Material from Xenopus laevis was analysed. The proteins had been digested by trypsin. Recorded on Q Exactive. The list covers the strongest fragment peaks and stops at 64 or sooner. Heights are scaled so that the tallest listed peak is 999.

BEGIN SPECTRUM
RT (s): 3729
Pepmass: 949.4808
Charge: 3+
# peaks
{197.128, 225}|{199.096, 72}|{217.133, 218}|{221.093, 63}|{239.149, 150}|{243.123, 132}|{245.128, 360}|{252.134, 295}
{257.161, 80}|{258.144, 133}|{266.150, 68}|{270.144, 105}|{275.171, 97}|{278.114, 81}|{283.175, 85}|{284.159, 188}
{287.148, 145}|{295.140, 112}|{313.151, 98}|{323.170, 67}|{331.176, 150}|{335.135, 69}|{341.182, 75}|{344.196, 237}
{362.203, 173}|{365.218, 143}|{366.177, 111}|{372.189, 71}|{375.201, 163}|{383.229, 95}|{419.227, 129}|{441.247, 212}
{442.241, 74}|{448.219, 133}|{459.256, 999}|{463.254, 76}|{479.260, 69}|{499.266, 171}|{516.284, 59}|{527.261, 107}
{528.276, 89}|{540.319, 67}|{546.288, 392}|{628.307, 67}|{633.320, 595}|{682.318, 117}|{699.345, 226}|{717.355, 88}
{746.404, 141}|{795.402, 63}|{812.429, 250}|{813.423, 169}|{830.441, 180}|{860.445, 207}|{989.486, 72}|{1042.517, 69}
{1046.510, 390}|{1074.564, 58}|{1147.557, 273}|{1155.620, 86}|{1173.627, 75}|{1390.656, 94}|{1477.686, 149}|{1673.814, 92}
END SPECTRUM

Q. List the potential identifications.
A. IGYNPATIPFVPVSGWTGENISSPSQK
Reliability: 99%

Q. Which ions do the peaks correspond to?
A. y(2) = 275.17, y(3) = 362.20, y(4) = 459.26, y(5) = 546.29, y(6) = 633.32, y(7) = 746.40, y(8) = 860.45, y(9) = 989.49, y(10) = 1046.51, y(11) = 1147.56, y(13) = 1390.66, y(14) = 1477.69, y(16) = 1673.81, b(4) = 448.22, b(7) = 717.36, b(8) = 830.44, b(10) = 1074.56, b(11) = 1173.63, y(2)-H2O = 257.16, y(2)-NH3 = 258.14, y(3)-H2O = 344.20, y(4)-H2O = 441.25, y(5)-H2O = 528.28, b(5)-H2O = 527.26, b(7)-H2O = 699.35, b(8)-H2O = 812.43, b(11)-H2O = 1155.62, int. VP = 197.13, int. PF-CO = 217.13, int. GY = 221.09, int. PF = 245.13, int. PAT-H2O = 252.13, int. PVS-H2O = 266.15, int. PAT = 270.14, int. YN = 278.11, int. PVS = 284.16, int. PSQ-H2O = 295.14, int. PSQ = 313.15, int. GYN = 335.14, int. PVSG = 341.18, int. PATI = 383.23, int. PFVPV = 540.32, int. PVSGWT = 628.31

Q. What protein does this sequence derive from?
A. Elongation factor 1-alpha (P17506), residues 184 to 210 (not unique: other genes encoding it, 1).

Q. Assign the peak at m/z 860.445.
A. The signal at m/z 860.445 corresponds to y(8), namely the last 8 residues (NISSPSQK), charge 1+.